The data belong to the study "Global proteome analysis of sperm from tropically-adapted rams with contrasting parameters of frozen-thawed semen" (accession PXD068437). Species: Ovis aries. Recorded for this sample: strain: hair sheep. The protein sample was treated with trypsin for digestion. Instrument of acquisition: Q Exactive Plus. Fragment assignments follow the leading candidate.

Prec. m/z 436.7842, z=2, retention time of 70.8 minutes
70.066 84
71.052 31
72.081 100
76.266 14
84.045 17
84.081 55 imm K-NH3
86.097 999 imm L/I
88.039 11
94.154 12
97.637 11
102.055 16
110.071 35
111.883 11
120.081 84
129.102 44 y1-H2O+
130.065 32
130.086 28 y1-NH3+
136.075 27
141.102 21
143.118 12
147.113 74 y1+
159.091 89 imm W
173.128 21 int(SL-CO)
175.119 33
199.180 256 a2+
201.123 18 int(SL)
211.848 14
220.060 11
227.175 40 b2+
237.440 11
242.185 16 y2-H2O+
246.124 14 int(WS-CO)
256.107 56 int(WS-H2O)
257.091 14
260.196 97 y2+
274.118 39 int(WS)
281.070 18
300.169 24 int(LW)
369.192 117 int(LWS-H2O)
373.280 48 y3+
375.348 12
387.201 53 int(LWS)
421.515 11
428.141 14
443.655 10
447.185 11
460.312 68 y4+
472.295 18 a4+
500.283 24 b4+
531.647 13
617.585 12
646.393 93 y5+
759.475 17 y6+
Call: LLWSLLK (very strong)
PTMs: none
Formula: C44H73N9O9
Calculated mass: 871.5531 Da
Mass error: +0.8 ppm
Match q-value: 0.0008
Order taken from the database: none